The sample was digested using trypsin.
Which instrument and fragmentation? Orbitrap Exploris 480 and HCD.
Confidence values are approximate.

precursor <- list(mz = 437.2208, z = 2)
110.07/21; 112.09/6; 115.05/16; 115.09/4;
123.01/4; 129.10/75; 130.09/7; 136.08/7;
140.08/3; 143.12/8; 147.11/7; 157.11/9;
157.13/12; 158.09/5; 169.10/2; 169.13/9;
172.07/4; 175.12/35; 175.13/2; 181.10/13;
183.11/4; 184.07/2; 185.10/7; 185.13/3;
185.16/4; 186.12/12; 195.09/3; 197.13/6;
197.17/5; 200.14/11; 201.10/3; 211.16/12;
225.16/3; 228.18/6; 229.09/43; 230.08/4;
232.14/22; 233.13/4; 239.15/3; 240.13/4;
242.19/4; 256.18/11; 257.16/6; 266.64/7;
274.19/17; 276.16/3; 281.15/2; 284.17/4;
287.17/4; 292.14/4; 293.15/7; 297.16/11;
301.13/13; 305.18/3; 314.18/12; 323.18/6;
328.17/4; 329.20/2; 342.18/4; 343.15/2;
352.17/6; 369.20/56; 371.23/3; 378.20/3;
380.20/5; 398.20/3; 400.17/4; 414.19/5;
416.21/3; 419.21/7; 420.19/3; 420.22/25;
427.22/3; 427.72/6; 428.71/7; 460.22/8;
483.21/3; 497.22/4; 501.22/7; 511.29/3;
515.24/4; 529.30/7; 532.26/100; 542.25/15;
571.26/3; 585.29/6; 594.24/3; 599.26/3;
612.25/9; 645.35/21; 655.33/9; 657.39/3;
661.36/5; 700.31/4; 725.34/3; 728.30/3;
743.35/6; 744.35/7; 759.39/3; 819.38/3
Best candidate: GGNIYHGR, 0.99
Modifications: none
Elemental formula: C37H56N14O11
Explained intensity: 46%
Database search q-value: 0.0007
Measured neutral mass: 872.427 Da
Explained peaks:
- immonium H, 110.07
- immonium R-NH3, 112.09
- b2, 115.05
- immonium Y, 136.08
- y1-H2O, 157.11
- y1-NH3, 158.09
- int(GN), 172.07
- y1, 175.12
- int(HG), 195.09
- a3, 201.10
- b3, 229.09
- y2, 232.14
- y4++, 266.64
- int(YH), 301.13
- a4, 314.18
- y5++, 323.18
- b4, 342.18
- y3-NH3, 352.17
- y3, 369.20
- y6++, 380.20
- precursor-NH3++, 428.71
- y4-NH3, 515.24
- y4, 532.26
- y5, 645.35
- y6, 759.39